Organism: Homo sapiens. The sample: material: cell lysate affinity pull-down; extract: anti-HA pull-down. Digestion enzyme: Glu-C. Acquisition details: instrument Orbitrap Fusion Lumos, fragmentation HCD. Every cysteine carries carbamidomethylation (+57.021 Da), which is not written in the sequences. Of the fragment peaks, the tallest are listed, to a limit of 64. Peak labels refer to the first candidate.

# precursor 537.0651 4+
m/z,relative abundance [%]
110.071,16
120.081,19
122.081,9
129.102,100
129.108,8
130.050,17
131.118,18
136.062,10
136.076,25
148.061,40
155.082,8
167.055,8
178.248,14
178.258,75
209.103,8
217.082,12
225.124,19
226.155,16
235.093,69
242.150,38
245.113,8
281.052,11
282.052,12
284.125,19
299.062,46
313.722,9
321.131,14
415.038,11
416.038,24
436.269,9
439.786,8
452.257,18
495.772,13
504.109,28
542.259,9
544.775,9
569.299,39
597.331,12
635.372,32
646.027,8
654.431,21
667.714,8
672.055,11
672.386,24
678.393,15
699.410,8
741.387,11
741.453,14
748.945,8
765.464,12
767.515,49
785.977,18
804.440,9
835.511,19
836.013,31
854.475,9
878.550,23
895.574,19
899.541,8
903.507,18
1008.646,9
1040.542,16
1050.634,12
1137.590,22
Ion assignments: 148.061 [y1 +E], 235.093 [y2 +S], 542.259 [y5 +HAV], 741.387 [y7 +AK], 854.475 [y8 +L], 1040.542 [y10 +GE], 1137.590 [y11 +P], 569.299 [y11^2], 635.372 [y18^3], 242.150 [b2 +IQ], 895.574 [b8], 130.050 [y1-H2O], 217.082 [y2-H2O], 225.124 [b2-NH3], 765.464 [b7-NH3], 878.550 [b8-NH3], 284.125 [internal PGE], 436.269 [internal KHAV], 110.071 [H immonium]
Suggested sequence: IQTAVRLLLPGELAKHAVSE
ID confidence: 0.90
Formula: C96H165N27O28
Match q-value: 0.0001
Residues whose order the peaks leave open: I1-Q2, T3-L8, G11-E12, A14-K15, H16-V18